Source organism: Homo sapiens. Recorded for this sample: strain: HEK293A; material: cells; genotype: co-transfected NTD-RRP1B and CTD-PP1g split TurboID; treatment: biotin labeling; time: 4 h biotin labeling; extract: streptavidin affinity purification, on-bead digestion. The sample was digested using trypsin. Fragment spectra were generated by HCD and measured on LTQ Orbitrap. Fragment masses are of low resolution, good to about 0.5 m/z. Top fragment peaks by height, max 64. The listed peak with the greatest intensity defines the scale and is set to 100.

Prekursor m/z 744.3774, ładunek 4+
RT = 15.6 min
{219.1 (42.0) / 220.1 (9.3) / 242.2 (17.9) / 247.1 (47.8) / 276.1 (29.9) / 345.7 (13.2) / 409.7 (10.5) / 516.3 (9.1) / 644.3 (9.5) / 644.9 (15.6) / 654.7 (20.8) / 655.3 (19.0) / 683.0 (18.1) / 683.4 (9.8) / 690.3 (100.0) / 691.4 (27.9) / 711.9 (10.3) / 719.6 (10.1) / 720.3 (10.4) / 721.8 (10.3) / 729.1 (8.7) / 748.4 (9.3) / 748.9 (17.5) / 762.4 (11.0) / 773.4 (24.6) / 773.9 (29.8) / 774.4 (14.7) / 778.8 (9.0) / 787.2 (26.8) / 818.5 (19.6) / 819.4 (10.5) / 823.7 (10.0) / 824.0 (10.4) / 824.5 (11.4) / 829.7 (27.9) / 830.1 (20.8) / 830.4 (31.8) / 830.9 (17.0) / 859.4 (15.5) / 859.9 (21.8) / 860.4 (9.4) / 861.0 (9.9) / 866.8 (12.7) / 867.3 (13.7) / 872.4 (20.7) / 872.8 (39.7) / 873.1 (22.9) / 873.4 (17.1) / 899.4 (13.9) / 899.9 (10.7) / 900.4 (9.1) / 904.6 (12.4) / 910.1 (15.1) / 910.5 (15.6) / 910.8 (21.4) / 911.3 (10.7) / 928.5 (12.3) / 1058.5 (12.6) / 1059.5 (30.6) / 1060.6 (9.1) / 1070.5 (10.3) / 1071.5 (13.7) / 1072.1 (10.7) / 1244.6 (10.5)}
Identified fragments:
y2 276.1
y6 690.3
y6(2+) 345.7
y7 818.5
y7(2+) 409.7
y9 1059.5
y11(2+) 644.9
y13(2+) 773.9
y15(2+) 859.9
y19(2+) 1071.5
y22(2+) 1244.6
y23(3+) 872.8
b2 247.1
a2 219.1
y6 iso1 691.4
y7 iso1 819.4
y9 iso1 1060.6
Call: VFLKEDTGETHGDTRNDKIKPSTETR (confidence 99%)
Molecular formula: C125H204N38O46
Monoisotopic mass: 2973.4792 Da
Precursor mass error: +0.4 ppm
Bonds covered: 11 of 25
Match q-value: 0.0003
Source protein: Serum response factor-binding protein 1 (SRFBP1, Q8NEF9)
Location: 313-338
Taxon: Homo sapiens
Measured neutral mass: 2973.480 Da